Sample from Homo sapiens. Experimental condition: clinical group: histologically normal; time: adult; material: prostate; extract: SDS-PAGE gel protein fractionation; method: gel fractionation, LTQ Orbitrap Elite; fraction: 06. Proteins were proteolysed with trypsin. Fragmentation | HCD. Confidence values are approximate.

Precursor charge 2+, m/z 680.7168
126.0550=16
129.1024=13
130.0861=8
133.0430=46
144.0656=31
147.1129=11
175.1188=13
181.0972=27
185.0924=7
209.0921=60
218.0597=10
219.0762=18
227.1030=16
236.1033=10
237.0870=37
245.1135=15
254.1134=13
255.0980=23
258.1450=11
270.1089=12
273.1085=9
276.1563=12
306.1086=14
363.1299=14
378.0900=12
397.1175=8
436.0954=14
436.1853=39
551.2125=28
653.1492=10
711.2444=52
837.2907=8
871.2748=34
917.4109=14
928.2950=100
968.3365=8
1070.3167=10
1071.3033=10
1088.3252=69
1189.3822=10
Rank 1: (+42.01)-ETC(+57.02)GC(+57.02)C(+57.02)DC(+57.02)EK
Confidence: very high
Also possible: nothing close
Modifications: acetylation on the N-terminus, carbamidomethylation on C3, carbamidomethylation on C5, carbamidomethylation on C6 and carbamidomethylation on C8; Formula: C48H77N15O23S4; Theoretical neutral mass: 1359.4200 Da; Precursor error: -0.7 ppm; Share of listed intensity explained: 65%; Bond coverage: 9 of 9; Organism: Homo sapiens
Annotation:
* 928.30 = y(7)
* 1088.33 = y(8)
* 711.24 = y(5)
* 133.04 = imm(C(cam))
* 436.19 = y(3)
* 871.27 = y(6)
* 144.07 = a(1)
* 551.21 = y(4)
* 255.10 = b(2)-18
* 245.11 = a(2)
* 436.10 = C(+57.02)C(+57.02)D internal
* 129.10 = y(1)-18
* 378.09 = C(+57.02)GC(+57.02) internal
* 276.16 = y(2)
* 147.11 = y(1)
* 258.15 = y(2)-18
* 1189.38 = y(9)
* 218.06 = C(+57.02)G internal
* 1071.30 = y(8)-17
* 1070.32 = y(8)-18
* 273.11 = b(2)
* 130.09 = y(1)-17